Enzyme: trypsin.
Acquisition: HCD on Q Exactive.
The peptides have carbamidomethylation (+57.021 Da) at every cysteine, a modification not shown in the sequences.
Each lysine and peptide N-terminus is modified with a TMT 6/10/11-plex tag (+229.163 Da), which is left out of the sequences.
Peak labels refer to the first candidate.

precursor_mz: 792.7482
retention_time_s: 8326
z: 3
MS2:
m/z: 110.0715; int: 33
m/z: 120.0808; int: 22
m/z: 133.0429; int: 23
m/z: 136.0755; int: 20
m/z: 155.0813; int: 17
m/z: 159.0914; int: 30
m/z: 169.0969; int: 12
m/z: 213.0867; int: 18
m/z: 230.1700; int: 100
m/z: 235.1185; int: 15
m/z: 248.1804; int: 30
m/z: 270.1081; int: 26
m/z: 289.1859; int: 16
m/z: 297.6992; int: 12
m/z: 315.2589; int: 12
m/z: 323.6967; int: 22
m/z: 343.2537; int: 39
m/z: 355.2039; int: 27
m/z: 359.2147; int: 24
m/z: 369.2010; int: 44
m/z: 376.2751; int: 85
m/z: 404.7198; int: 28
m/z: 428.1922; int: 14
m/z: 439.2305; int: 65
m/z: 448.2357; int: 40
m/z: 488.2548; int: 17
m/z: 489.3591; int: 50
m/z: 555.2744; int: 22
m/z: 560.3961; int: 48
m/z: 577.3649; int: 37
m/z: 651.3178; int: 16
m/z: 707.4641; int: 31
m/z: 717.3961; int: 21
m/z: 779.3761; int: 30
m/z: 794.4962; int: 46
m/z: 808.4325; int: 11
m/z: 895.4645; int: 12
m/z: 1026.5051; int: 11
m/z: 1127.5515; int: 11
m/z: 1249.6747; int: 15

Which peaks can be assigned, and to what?
376.2751 y1 +K, 489.3591 y2 +L, 560.3961 y3 +A, 707.4641 y4 +F, 794.4962 y5 +S, 1249.6747 y9, 343.2537 b1 +L, 577.3649 b3 +PH, 289.1859 b3++, 369.2010 b4++ +C, 808.4325 b5 +A, 404.7198 b5++, 895.4645 b6 +S, 448.2357 b6++, 1026.5051 b7 +M, 1127.5515 b8 +T, 439.2305 b6-H2O++, 555.2744 b8-H2O++, 315.2589 a1, 213.0867 internal PD, 235.1185 internal PH, 270.1081 internal PDG, 110.0715 imm H, 120.0808 imm F, 133.0429 imm C(cam), 159.0914 imm W, 230.1700 whole tag

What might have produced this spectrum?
{"LPHCASMTPDGWSFALK": "almost certain"}